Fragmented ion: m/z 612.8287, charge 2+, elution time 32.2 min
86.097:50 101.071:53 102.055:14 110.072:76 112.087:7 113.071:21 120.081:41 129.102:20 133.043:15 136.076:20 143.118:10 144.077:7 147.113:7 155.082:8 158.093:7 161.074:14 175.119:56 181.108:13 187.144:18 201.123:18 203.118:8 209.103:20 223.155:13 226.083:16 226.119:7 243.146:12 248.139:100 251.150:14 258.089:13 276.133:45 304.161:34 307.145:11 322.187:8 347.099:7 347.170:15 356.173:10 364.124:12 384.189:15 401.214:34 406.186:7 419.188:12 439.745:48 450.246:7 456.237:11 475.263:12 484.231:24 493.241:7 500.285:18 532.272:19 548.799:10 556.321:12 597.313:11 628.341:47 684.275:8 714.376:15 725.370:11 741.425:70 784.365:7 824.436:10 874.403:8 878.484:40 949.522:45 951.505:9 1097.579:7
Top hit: (+57.02)-AFAHLQVPER
Probability correct: 0.90
Molecular formula: C55H85N17O15
Error: +1.4 ppm
Bonds covered: 9 of 9
Measured neutral mass: 1223.643 Da
Residues the ladder does not order: none
Ions assigned: 86.097 is imm L/I; 101.071 is a(1); 102.055 is imm E; 110.072 is imm H; 112.087 is imm R-NH3; 120.081 is imm F; 158.093 is y(1)-NH3; 175.119 is y(1); 181.108 is int. AH-CO; 209.103 is int. AH; 223.155 is int. HL-CO; 248.139 is a(2); 251.150 is int. HL; 276.133 is b(2); 304.161 is y(2); 322.187 is int. AHL; 347.170 is b(3); 356.173 is int. FAH; 384.189 is y(3)-NH3; 401.214 is y(3); 439.745 is y(7)²⁺; 450.246 is int. AHLQ; 456.237 is a(4); 475.263 is y(8)²⁺; 484.231 is b(4); 500.285 is y(4); 548.799 is y(9)²⁺; 597.313 is b(5); 628.341 is y(5); 725.370 is b(6); 741.425 is y(6); 824.436 is b(7); 878.484 is y(7); 949.522 is y(8)

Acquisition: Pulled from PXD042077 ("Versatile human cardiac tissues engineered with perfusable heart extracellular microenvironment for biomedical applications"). This sample is of Sus scrofa domesticus origin. Conditions of this sample: material: decellularized heart extracellular matrix hydrogel. Proteolytic enzyme: trypsin. Spectra were acquired by HCD fragmentation; the instrument was Q Exactive HF.